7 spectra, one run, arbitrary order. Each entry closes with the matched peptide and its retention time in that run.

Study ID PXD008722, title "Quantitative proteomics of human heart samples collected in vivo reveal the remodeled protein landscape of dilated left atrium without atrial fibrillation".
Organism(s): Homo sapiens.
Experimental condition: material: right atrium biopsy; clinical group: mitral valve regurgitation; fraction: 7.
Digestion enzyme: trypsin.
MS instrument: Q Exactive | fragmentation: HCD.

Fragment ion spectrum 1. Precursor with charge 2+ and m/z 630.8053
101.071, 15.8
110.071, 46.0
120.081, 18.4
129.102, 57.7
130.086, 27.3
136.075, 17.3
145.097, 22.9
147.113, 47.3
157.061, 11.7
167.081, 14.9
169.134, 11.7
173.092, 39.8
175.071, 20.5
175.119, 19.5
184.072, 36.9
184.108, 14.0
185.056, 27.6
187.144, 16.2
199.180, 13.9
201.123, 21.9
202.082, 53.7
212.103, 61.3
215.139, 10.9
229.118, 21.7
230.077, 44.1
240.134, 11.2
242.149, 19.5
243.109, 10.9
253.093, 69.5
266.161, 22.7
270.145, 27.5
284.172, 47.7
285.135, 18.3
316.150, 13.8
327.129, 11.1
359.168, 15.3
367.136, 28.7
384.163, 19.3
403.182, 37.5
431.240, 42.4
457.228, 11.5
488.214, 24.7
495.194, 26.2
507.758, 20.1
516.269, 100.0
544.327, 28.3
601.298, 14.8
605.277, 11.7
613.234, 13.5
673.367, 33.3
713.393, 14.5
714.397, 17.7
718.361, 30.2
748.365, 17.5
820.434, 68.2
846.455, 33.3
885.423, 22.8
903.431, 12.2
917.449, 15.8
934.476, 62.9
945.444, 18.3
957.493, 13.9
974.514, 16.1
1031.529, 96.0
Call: NDPNFEIFHK (prob. 99%)
Marked peaks:
101.071, 15.8 "?"
110.071, 46.0 "Imm-H"
120.081, 18.4 "Imm-F"
129.102, 57.7 "y1-H2O"
130.086, 27.3 "y1-NH3"
136.075, 17.3 "?"
145.097, 22.9 "?"
147.113, 47.3 "y1"
157.061, 11.7 "?"
167.081, 14.9 "?"
169.134, 11.7 "?"
173.092, 39.8 "?"
175.071, 20.5 "?"
175.119, 19.5 "?"
184.072, 36.9 "?"
184.108, 14.0 "int(PN-CO)"
185.056, 27.6 "?"
187.144, 16.2 "?"
199.180, 13.9 "?"
201.123, 21.9 "?"
202.082, 53.7 "a2"
212.103, 61.3 "int(PN)"
215.139, 10.9 "?"
229.118, 21.7 "?"
230.077, 44.1 "b2"
240.134, 11.2 "?"
242.149, 19.5 "?"
243.109, 10.9 "?"
253.093, 69.5 "?"
266.161, 22.7 "y2-H2O"
270.145, 27.5 "?"
284.172, 47.7 "y2"
285.135, 18.3 "int(FH)"
316.150, 13.8 "?"
327.129, 11.1 "b3"
359.168, 15.3 "int(PNF)"
367.136, 28.7 "?"
384.163, 19.3 "?"
403.182, 37.5 "?"
431.240, 42.4 "y3"
457.228, 11.5 "?"
488.214, 24.7 "int(PNFE)"
495.194, 26.2 "?"
507.758, 20.1 "y8-NH3++"
516.269, 100.0 "y8++"
544.327, 28.3 "y4"
601.298, 14.8 "int(PNFEI)"
605.277, 11.7 "?"
613.234, 13.5 "?"
673.367, 33.3 "y5"
713.393, 14.5 "?"
714.397, 17.7 "?"
718.361, 30.2 "?"
748.365, 17.5 "int(PNFEIF)"
820.434, 68.2 "y6"
846.455, 33.3 "?"
885.423, 22.8 "?"
903.431, 12.2 "?"
917.449, 15.8 "y7-NH3"
934.476, 62.9 "y7"
945.444, 18.3 "?"
957.493, 13.9 "?"
974.514, 16.1 "?"
1031.529, 96.0 "y8"
Retention time: 30.5 min

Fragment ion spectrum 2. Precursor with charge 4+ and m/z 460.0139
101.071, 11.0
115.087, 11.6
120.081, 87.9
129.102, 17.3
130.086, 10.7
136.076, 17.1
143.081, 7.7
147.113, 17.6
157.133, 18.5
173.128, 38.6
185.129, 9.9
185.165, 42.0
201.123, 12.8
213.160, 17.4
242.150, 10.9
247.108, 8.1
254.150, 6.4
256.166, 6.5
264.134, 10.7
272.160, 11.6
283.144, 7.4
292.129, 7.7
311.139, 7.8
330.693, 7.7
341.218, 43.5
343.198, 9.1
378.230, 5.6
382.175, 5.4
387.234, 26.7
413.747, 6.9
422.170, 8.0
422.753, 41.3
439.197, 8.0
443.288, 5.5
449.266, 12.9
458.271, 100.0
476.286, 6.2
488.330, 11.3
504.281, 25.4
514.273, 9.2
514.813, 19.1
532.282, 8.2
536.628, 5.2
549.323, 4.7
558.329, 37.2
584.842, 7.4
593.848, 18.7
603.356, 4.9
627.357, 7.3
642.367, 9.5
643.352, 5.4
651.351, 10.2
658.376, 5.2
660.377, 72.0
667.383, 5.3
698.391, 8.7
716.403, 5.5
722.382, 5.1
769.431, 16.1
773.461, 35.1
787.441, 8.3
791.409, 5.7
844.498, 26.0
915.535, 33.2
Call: VIQYFASIAAIGDRGKK (prob. 99%)
Marked peaks:
101.071, 11.0 "Imm-Q"
115.087, 11.6 "int(AA-CO)"
120.081, 87.9 "Imm-F"
129.102, 17.3 "y1-H2O"
130.086, 10.7 "y1-NH3"
136.076, 17.1 "Imm-Y"
143.081, 7.7 "int(AA)"
147.113, 17.6 "y1"
157.133, 18.5 "int(IA-CO)"
173.128, 38.6 "int(SI-CO)"
185.129, 9.9 "int(IA)"
185.165, 42.0 "a2"
201.123, 12.8 "int(SI)"
213.160, 17.4 "b2"
242.150, 10.9 "int(IQ)"
247.108, 8.1 "?"
254.150, 6.4 "int(ASI-H2O)"
256.166, 6.5 "int(IAA)"
264.134, 10.7 "int(QY-CO)"
272.160, 11.6 "int(ASI)"
283.144, 7.4 "int(YF-CO)"
292.129, 7.7 "int(QY)"
311.139, 7.8 "int(YF)"
330.693, 7.7 "y6++"
341.218, 43.5 "b3"
343.198, 9.1 "int(ASIA)"
378.230, 5.6 "y7-H2O++"
382.175, 5.4 "int(YFA)"
387.234, 26.7 "y7++"
413.747, 6.9 "y8-H2O++"
422.170, 8.0 "?"
422.753, 41.3 "y8++"
439.197, 8.0 "int(QYF)"
443.288, 5.5 "?"
449.266, 12.9 "y9-H2O++"
458.271, 100.0 "y9++"
476.286, 6.2 "a4"
488.330, 11.3 "y4"
504.281, 25.4 "b4"
514.273, 9.2 "?"
514.813, 19.1 "y10++"
532.282, 8.2 "?"
536.628, 5.2 "?"
549.323, 4.7 "y11-H2O++"
558.329, 37.2 "y11++"
584.842, 7.4 "y12-H2O++"
593.848, 18.7 "y12++"
603.356, 4.9 "y5"
627.357, 7.3 "?"
642.367, 9.5 "y6-H2O"
643.352, 5.4 "y6-NH3"
651.351, 10.2 "b5"
658.376, 5.2 "y13-H2O++"
660.377, 72.0 "y6"
667.383, 5.3 "y13++"
698.391, 8.7 "?"
716.403, 5.5 "?"
722.382, 5.1 "b6"
769.431, 16.1 "?"
773.461, 35.1 "y7"
787.441, 8.3 "?"
791.409, 5.7 "b7-H2O"
844.498, 26.0 "y8"
915.535, 33.2 "y9"
Retention time: 42.7 min

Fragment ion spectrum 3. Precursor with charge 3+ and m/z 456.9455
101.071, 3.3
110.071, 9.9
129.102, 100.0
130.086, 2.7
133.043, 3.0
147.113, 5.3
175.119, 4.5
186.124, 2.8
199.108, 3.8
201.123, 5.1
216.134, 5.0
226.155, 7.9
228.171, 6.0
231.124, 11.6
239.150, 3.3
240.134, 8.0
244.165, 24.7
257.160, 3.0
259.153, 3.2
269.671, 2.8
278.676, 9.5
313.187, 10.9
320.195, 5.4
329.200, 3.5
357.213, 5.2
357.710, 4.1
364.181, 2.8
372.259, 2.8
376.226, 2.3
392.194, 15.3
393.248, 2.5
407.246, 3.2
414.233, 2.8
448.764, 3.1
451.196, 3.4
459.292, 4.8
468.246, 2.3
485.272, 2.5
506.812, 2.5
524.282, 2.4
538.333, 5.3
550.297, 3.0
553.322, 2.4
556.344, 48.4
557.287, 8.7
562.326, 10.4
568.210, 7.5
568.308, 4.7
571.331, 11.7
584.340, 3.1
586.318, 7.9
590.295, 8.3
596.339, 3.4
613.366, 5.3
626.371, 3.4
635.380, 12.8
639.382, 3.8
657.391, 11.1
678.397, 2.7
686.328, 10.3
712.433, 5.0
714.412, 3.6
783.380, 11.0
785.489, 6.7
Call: VKEVQKTPSKPK (prob. 98%)
Marked peaks:
101.071, 3.3 "Imm-Q"
110.071, 9.9 "?"
129.102, 100.0 "y1-H2O"
130.086, 2.7 "y1-NH3"
133.043, 3.0 "?"
147.113, 5.3 "y1"
175.119, 4.5 "?"
186.124, 2.8 "?"
199.108, 3.8 "int(TP)"
201.123, 5.1 "?"
216.134, 5.0 "int(SK)"
226.155, 7.9 "y2-H2O"
228.171, 6.0 "b2"
231.124, 11.6 "?"
239.150, 3.3 "?"
240.134, 8.0 "?"
244.165, 24.7 "y2"
257.160, 3.0 "int(QK)"
259.153, 3.2 "?"
269.671, 2.8 "y5-H2O++"
278.676, 9.5 "y5++"
313.187, 10.9 "int(PSK)"
320.195, 5.4 "y6-H2O++"
329.200, 3.5 "y6++"
357.213, 5.2 "b3"
357.710, 4.1 "?"
364.181, 2.8 "?"
372.259, 2.8 "y3"
376.226, 2.3 "?"
392.194, 15.3 "?"
393.248, 2.5 "y7++"
407.246, 3.2 "b7++"
414.233, 2.8 "int(KTPS)"
448.764, 3.1 "y8-NH3++"
451.196, 3.4 "?"
459.292, 4.8 "y4"
468.246, 2.3 "?"
485.272, 2.5 "int(KEVQ)"
506.812, 2.5 "y9++"
524.282, 2.4 "?"
538.333, 5.3 "y5-H2O"
550.297, 3.0 "?"
553.322, 2.4 "?"
556.344, 48.4 "y5"
557.287, 8.7 "?"
562.326, 10.4 "y10-H2O++"
568.210, 7.5 "?"
568.308, 4.7 "?"
571.331, 11.7 "y10++"
584.340, 3.1 "b5"
586.318, 7.9 "?"
590.295, 8.3 "?"
596.339, 3.4 "?"
613.366, 5.3 "?"
626.371, 3.4 "y11-H2O++"
635.380, 12.8 "y11++"
639.382, 3.8 "y6-H2O"
657.391, 11.1 "y6"
678.397, 2.7 "?"
686.328, 10.3 "?"
712.433, 5.0 "b6"
714.412, 3.6 "?"
783.380, 11.0 "?"
785.489, 6.7 "y7"
Retention time: 5.4 min

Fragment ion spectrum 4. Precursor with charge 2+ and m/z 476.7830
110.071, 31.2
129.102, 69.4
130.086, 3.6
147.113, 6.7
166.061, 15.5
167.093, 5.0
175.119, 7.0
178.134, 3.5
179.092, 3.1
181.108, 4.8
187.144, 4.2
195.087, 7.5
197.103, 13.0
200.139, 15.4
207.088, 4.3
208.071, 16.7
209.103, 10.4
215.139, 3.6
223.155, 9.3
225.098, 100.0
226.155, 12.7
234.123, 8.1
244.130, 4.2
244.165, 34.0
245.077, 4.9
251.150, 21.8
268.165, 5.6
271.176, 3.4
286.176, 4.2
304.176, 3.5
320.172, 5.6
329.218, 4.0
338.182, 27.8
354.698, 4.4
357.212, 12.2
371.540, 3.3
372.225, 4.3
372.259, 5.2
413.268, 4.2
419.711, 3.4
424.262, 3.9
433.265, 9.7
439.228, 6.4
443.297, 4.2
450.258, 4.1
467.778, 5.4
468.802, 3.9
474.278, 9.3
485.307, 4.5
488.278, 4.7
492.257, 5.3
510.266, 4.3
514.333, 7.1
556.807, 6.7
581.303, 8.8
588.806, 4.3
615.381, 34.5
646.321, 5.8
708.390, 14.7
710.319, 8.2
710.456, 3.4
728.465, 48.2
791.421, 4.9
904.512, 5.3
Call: SHLTAAKPK (prob. 99%)
Marked peaks:
110.071, 31.2 "Imm-H"
129.102, 69.4 "y1-H2O"
130.086, 3.6 "y1-NH3"
147.113, 6.7 "y1"
166.061, 15.5 "?"
167.093, 5.0 "?"
175.119, 7.0 "?"
178.134, 3.5 "?"
179.092, 3.1 "?"
181.108, 4.8 "?"
187.144, 4.2 "int(LT-CO)"
195.087, 7.5 "?"
197.103, 13.0 "a2"
200.139, 15.4 "int(AK)"
207.088, 4.3 "b2-H2O"
208.071, 16.7 "?"
209.103, 10.4 "?"
215.139, 3.6 "int(LT)"
223.155, 9.3 "int(HL-CO)"
225.098, 100.0 "b2"
226.155, 12.7 "y2-H2O"
234.123, 8.1 "?"
244.130, 4.2 "int(TAA)"
244.165, 34.0 "y2"
245.077, 4.9 "?"
251.150, 21.8 "int(HL)"
268.165, 5.6 "int(LTA-H2O)"
271.176, 3.4 "int(AAK)"
286.176, 4.2 "int(LTA)"
304.176, 3.5 "?"
320.172, 5.6 "b3-H2O"
329.218, 4.0 "?"
338.182, 27.8 "b3"
354.698, 4.4 "?"
357.212, 12.2 "int(LTAA)"
371.540, 3.3 "?"
372.225, 4.3 "int(TAAK)"
372.259, 5.2 "y3"
413.268, 4.2 "?"
419.711, 3.4 "?"
424.262, 3.9 "y8-H2O++"
433.265, 9.7 "y8++"
439.228, 6.4 "b4"
443.297, 4.2 "y4"
450.258, 4.1 "?"
467.778, 5.4 "precursor-H2O++"
468.802, 3.9 "?"
474.278, 9.3 "?"
485.307, 4.5 "?"
488.278, 4.7 "?"
492.257, 5.3 "b5-H2O"
510.266, 4.3 "b5"
514.333, 7.1 "y5"
556.807, 6.7 "?"
581.303, 8.8 "b6"
588.806, 4.3 "?"
615.381, 34.5 "y6"
646.321, 5.8 "?"
708.390, 14.7 "?"
710.319, 8.2 "?"
710.456, 3.4 "y7-H2O"
728.465, 48.2 "y7"
791.421, 4.9 "?"
904.512, 5.3 "?"
Retention time: 4.9 min

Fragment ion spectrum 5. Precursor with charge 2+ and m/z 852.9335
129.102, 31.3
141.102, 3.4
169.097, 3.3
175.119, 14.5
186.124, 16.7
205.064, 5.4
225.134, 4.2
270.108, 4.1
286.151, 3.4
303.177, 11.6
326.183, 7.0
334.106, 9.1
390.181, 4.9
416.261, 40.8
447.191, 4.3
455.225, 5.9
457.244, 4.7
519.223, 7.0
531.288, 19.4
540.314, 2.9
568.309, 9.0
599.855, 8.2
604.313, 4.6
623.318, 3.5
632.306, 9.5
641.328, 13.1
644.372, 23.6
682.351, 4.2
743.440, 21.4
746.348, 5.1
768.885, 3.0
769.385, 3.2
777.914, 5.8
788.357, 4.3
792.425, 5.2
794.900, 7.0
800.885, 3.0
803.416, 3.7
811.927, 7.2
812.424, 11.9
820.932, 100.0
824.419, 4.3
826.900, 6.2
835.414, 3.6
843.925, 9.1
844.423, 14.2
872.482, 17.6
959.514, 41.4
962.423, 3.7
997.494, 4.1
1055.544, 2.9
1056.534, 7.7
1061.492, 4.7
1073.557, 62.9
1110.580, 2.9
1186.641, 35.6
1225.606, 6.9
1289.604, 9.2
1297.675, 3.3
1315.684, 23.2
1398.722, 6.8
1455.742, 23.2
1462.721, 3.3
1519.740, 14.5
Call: GKGM(ox)ELNSEVLDIQR (prob. 99%)
Marked peaks:
129.102, 31.3 "?"
141.102, 3.4 "?"
169.097, 3.3 "b2-NH3"
175.119, 14.5 "y1"
186.124, 16.7 "b2"
205.064, 5.4 "int(GM(ox))"
225.134, 4.2 "b3-H2O"
270.108, 4.1 "?"
286.151, 3.4 "y2-NH3"
303.177, 11.6 "y2"
326.183, 7.0 "b4-CH4SO"
334.106, 9.1 "int(GM(ox)E)"
390.181, 4.9 "b4"
416.261, 40.8 "y3"
447.191, 4.3 "int(GM(ox)EL)"
455.225, 5.9 "b5-CH4SO"
457.244, 4.7 "?"
519.223, 7.0 "b5"
531.288, 19.4 "y4"
540.314, 2.9 "?"
568.309, 9.0 "b6-CH4SO"
599.855, 8.2 "?"
604.313, 4.6 "a6"
623.318, 3.5 "?"
632.306, 9.5 "b6"
641.328, 13.1 "?"
644.372, 23.6 "y5"
682.351, 4.2 "b7-CH4SO"
743.440, 21.4 "y6"
746.348, 5.1 "b7"
768.885, 3.0 "?"
769.385, 3.2 "b8-CH4SO"
777.914, 5.8 "?"
788.357, 4.3 "?"
792.425, 5.2 "y14-CH4SO++"
794.900, 7.0 "?"
800.885, 3.0 "?"
803.416, 3.7 "?"
811.927, 7.2 "?"
812.424, 11.9 "?"
820.932, 100.0 "precursor-CH4SO++"
824.419, 4.3 "y14++"
826.900, 6.2 "?"
835.414, 3.6 "?"
843.925, 9.1 "precursor-H2O++"
844.423, 14.2 "precursor-NH3++"
872.482, 17.6 "y7"
959.514, 41.4 "y8"
962.423, 3.7 "b9"
997.494, 4.1 "b10-CH4SO"
1055.544, 2.9 "y9-H2O"
1056.534, 7.7 "y9-NH3"
1061.492, 4.7 "b10"
1073.557, 62.9 "y9"
1110.580, 2.9 "b11-CH4SO"
1186.641, 35.6 "y10"
1225.606, 6.9 "b12-CH4SO"
1289.604, 9.2 "b12"
1297.675, 3.3 "y11-H2O"
1315.684, 23.2 "y11"
1398.722, 6.8 "y12-CH4SO"
1455.742, 23.2 "y13-CH4SO"
1462.721, 3.3 "y12"
1519.740, 14.5 "y13"
Retention time: 29.6 min

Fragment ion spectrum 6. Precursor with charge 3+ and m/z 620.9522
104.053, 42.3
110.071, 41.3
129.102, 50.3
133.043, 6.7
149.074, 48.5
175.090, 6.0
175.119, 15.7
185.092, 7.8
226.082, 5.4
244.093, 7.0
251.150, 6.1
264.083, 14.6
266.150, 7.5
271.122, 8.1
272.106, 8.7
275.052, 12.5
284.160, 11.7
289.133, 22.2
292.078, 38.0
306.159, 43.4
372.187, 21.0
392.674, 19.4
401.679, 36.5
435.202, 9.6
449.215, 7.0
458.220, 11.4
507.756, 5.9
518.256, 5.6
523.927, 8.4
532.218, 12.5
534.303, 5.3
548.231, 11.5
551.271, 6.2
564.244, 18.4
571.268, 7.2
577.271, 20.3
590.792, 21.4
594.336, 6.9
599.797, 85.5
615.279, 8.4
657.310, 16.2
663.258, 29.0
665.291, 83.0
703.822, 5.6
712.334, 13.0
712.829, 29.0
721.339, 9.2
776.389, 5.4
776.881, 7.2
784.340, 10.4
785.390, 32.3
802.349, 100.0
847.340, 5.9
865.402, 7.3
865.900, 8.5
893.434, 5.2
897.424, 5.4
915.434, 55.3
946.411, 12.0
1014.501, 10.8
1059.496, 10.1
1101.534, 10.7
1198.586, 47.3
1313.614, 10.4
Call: MC(cam)KQDPSVLHTEEMR (prob. 99%)
Marked peaks:
104.053, 42.3 "Imm-M"
110.071, 41.3 "Imm-H"
129.102, 50.3 "?"
133.043, 6.7 "Imm-C(cam)"
149.074, 48.5 "?"
175.090, 6.0 "?"
175.119, 15.7 "y1"
185.092, 7.8 "int(PS)"
226.082, 5.4 "?"
244.093, 7.0 "int(QD)"
251.150, 6.1 "int(LH)"
264.083, 14.6 "a2"
266.150, 7.5 "int(PSV-H2O)"
271.122, 8.1 "?"
272.106, 8.7 "?"
275.052, 12.5 "?"
284.160, 11.7 "int(PSV)"
289.133, 22.2 "y2-NH3"
292.078, 38.0 "b2"
306.159, 43.4 "y2"
372.187, 21.0 "int(KQD)"
392.674, 19.4 "y6-H2O++"
401.679, 36.5 "y6++"
435.202, 9.6 "y3"
449.215, 7.0 "y7-H2O++"
458.220, 11.4 "y7++"
507.756, 5.9 "y8++"
518.256, 5.6 "?"
523.927, 8.4 "y13+++"
532.218, 12.5 "int(C(cam)KQD)"
534.303, 5.3 "int(PSVLH)"
548.231, 11.5 "b4"
551.271, 6.2 "y9++"
564.244, 18.4 "y4"
571.268, 7.2 "?"
577.271, 20.3 "y14+++"
590.792, 21.4 "y10-H2O++"
594.336, 6.9 "?"
599.797, 85.5 "y10++"
615.279, 8.4 "precursor-NH3+++"
657.310, 16.2 "y11++"
663.258, 29.0 "b5"
665.291, 83.0 "y5"
703.822, 5.6 "?"
712.334, 13.0 "y12-H2O++"
712.829, 29.0 "y12-NH3++"
721.339, 9.2 "y12++"
776.389, 5.4 "y13-H2O++"
776.881, 7.2 "y13-NH3++"
784.340, 10.4 "y6-H2O"
785.390, 32.3 "y13++"
802.349, 100.0 "y6"
847.340, 5.9 "b7"
865.402, 7.3 "y14++"
865.900, 8.5 "y14++ 13C"
893.434, 5.2 "?"
897.424, 5.4 "y7-H2O"
915.434, 55.3 "y7"
946.411, 12.0 "b8"
1014.501, 10.8 "y8"
1059.496, 10.1 "b9"
1101.534, 10.7 "y9"
1198.586, 47.3 "y10"
1313.614, 10.4 "y11"
Retention time: 19.4 min

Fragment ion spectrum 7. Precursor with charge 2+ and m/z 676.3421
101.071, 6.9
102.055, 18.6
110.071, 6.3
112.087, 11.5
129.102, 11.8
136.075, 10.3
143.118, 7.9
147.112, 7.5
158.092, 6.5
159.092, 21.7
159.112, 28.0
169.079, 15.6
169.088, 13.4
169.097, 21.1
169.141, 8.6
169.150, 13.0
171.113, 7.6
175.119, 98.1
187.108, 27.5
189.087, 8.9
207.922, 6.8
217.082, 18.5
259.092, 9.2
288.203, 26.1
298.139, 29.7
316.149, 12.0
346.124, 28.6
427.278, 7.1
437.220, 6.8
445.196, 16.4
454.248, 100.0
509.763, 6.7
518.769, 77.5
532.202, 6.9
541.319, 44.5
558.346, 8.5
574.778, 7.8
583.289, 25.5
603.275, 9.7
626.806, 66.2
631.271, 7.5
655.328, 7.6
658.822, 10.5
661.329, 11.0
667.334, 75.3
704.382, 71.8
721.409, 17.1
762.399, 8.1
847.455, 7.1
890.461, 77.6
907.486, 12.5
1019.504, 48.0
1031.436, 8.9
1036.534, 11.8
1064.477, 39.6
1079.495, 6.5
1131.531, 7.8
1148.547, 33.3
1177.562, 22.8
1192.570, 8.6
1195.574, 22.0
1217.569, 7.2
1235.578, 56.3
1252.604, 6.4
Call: VSEEWYNRLR (prob. 99%)
Marked peaks:
101.071, 6.9 "?"
102.055, 18.6 "Imm-E"
110.071, 6.3 "?"
112.087, 11.5 "Imm-R-NH3"
129.102, 11.8 "?"
136.075, 10.3 "Imm-Y"
143.118, 7.9 "?"
147.112, 7.5 "?"
158.092, 6.5 "y1-NH3"
159.092, 21.7 "Imm-W"
159.112, 28.0 "a2"
169.079, 15.6 "?"
169.088, 13.4 "?"
169.097, 21.1 "b2-H2O"
169.141, 8.6 "?"
169.150, 13.0 "?"
171.113, 7.6 "?"
175.119, 98.1 "y1"
187.108, 27.5 "b2"
189.087, 8.9 "int(SE-CO)"
207.922, 6.8 "?"
217.082, 18.5 "int(SE)"
259.092, 9.2 "int(EE)"
288.203, 26.1 "y2"
298.139, 29.7 "b3-H2O"
316.149, 12.0 "b3"
346.124, 28.6 "int(SEE)"
427.278, 7.1 "y3-NH3"
437.220, 6.8 "?"
445.196, 16.4 "b4"
454.248, 100.0 "y6++"
509.763, 6.7 "y7-H2O++"
518.769, 77.5 "y7++"
532.202, 6.9 "int(SEEW)"
541.319, 44.5 "y4-NH3"
558.346, 8.5 "y4"
574.778, 7.8 "y8-NH3++"
583.289, 25.5 "y8++"
603.275, 9.7 "a5"
626.806, 66.2 "y9++"
631.271, 7.5 "b5"
655.328, 7.6 "?"
658.822, 10.5 "?"
661.329, 11.0 "?"
667.334, 75.3 "precursor-H2O++"
704.382, 71.8 "y5-NH3"
721.409, 17.1 "y5"
762.399, 8.1 "?"
847.455, 7.1 "?"
890.461, 77.6 "y6-NH3"
907.486, 12.5 "y6"
1019.504, 48.0 "y7-NH3"
1031.436, 8.9 "?"
1036.534, 11.8 "y7"
1064.477, 39.6 "b8"
1079.495, 6.5 "?"
1131.531, 7.8 "?"
1148.547, 33.3 "y8-NH3"
1177.562, 22.8 "b9"
1192.570, 8.6 "?"
1195.574, 22.0 "?"
1217.569, 7.2 "?"
1235.578, 56.3 "y9-NH3"
1252.604, 6.4 "y9"
Retention time: 27.9 min